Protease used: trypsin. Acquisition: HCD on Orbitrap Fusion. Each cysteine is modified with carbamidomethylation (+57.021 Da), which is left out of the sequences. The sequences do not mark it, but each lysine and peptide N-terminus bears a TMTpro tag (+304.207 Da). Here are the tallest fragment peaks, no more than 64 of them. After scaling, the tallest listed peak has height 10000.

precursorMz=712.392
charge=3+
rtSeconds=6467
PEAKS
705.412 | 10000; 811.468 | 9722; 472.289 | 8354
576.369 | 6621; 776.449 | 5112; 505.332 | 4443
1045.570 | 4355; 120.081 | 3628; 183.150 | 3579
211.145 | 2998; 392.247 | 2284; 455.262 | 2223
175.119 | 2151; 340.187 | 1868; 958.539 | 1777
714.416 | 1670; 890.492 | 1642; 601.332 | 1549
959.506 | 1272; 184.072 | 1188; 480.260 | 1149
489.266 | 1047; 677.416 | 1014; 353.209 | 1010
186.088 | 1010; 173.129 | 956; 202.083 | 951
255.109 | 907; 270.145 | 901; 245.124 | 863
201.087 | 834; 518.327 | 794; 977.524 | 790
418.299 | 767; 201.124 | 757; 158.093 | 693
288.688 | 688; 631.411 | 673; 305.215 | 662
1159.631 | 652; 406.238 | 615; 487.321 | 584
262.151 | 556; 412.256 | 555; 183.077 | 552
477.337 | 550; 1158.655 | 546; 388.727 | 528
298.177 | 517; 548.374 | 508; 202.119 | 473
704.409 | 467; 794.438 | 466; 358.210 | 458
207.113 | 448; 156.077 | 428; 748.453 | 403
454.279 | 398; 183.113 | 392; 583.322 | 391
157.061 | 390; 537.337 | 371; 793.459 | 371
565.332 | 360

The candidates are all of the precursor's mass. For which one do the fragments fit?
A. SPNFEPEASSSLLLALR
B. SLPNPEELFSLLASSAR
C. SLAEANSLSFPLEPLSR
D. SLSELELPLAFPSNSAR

Result: C, SLAEANSLSFPLEPLSR. The b and y ions that match come to 2 for A, 3 for B, 17 for C and 3 for D.

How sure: 0.99
Identified fragments:
mz,ion
120.081,F immonium
158.093,y1-NH3
173.129,internal-SL-CO
175.119,y1
183.077,internal-AE-H2O
183.113,internal-SL-H2O
183.150,internal-PL-CO
184.072,internal-NS-H2O
186.088,internal-AN
201.087,internal-AE
201.124,internal-SL
202.083,internal-NS
211.145,internal-PL
245.124,y2-NH3
262.151,y2
298.177,internal-PLS
305.215,cleaved tag
340.187,internal-PLE
358.210,y3-NH3
392.247,b1
406.238,y7(2+)
454.279,y4-H2O
455.262,y4-NH3
472.289,y4
477.337,a2
487.321,b2-H2O
505.332,b2
548.374,a3
576.369,b3
583.322,y5-H2O
601.332,y5
677.416,a4
705.412,b4
714.416,y6
748.453,a5
776.449,b5
793.459,y7-H2O
794.438,y7-NH3
811.468,y7
890.492,b6
958.539,y8
959.506,b7-H2O
977.524,b7
1045.570,y9
1158.655,y10
1159.631,b9-H2O